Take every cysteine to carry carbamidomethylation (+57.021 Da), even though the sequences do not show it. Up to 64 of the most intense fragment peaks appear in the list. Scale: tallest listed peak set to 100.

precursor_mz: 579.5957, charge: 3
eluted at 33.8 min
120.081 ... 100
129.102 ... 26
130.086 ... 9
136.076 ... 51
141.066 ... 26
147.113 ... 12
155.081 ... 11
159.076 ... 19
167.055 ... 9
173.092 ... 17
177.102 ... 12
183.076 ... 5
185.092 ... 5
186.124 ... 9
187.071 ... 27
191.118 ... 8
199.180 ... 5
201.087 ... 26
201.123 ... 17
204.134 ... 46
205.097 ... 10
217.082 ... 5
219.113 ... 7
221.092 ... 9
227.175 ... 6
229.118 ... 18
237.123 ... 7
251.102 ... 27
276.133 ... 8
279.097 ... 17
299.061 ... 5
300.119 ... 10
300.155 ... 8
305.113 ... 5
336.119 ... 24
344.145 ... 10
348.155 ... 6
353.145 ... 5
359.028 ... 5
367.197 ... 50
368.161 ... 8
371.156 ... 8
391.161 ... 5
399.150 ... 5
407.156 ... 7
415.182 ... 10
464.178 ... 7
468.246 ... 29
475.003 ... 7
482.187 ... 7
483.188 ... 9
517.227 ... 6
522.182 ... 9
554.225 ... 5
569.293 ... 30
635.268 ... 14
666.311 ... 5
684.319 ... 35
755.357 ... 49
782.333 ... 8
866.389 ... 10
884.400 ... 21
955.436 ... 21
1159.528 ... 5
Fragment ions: 147.11 y1 +K, 204.13 y2 +G, 367.20 y3 +Y, 468.25 y4 +T, 569.29 y5 +T, 684.32 y6 +D, 755.36 y7 +A, 884.40 y8 +E, 955.44 y9 +A, 1159.53 y11 +GF, 187.07 b2 +AD, 300.16 b3 +I, 415.18 b4 +D, 635.27 b6 +YG, 782.33 b7 +F, 129.10 y1-H2O, 130.09 y1-NH3, 186.12 y2-H2O, 666.31 y6-H2O, 866.39 y8-H2O, 159.08 a2, 173.09 int. AE-CO, 177.10 int. GF-CO, 183.08 int. AE-H2O, 191.12 int. FA-CO, 201.09 int. AE, 201.12 int. DI-CO, 205.10 int. GF, 217.08 int. DT, 219.11 int. FA, 221.09 int. YG, 229.12 int. DI, 251.10 int. DY-CO, 276.13 int. GFA, 279.10 int. DY, 336.12 int. DYG, 344.15 int. DID, 348.16 int. FAE, 368.16 int. YGF, 483.19 int. DYGF, 120.08 F immonium, 136.08 Y immonium
Sequence: ADIDYGFAEADTTYGK
Probability: 0.99
Modified residues: none
Elemental formula: C77H109N17O29
Calculated monoisotopic mass: 1735.7577 Da
Error: +4.3 ppm
Explained intensity: 84%
Protein: Small ribosomal subunit protein uS3 (rpsC, C7GCZ9)
Residues: 179-194
Taxon: Roseburia intestinalis
Precursor neutral mass: 1735.765 Da
Stretches of unproven order: A1-D2

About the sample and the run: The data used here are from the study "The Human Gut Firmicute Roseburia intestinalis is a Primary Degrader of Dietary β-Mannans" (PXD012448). The specimen is from Roseburia intestinalis L1-82. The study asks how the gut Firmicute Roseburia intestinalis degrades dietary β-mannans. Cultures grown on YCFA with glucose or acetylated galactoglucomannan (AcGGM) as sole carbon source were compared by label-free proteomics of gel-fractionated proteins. Sample details: strain: L1-82; genome: PRJNA30005; medium: YCFA with 0.5% acetylated galactoglucomannan; time: mid-exponential phase. Cleaved with trypsin. Acquired on Q Exactive with HCD.